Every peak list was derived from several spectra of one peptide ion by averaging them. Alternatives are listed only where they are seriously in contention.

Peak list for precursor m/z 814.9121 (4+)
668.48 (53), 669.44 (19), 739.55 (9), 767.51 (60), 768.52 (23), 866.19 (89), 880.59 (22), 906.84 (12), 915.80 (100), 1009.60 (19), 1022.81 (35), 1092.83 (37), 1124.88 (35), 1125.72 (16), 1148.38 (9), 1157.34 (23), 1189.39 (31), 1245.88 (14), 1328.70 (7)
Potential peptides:
1) HVVFGQVLEGM(ox)DVVSLIESQETDRGDRPK (prob. 0.90)
Formula: C139H226N40O48S
Cleavages seen: 10 of 28
Residues the ladder does not order: H1-Q6, G10-M11, S15-Q20, T22-K29
Identified fragments: 866.19 (y15 2+), 915.80 (y16 2+ +V), 1022.81 (y18 2+ +DV), 1124.88 (y20 2+ +GM(ox)), 1189.39 (y21 2+ +E), 1245.88 (y22 2+ +L), 668.48 (b6), 767.51 (b7 +V), 880.59 (b8 +L), 1009.60 (b9 +E), 1328.70 (b12 +GM(ox)D), 1092.83 (b20 2+), 1157.34 (b21 2+ +E), 1148.38 (b21-H2O 2+), 739.55 (a7), 906.84 (y24 3+ or y16-H2O 2+), 669.44 (b6 13C), 768.52 (b7 13C)

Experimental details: Taxon: Zea mays. Ions fragmented via HCD. MS2 resolution: low (0.5 m/z tolerance).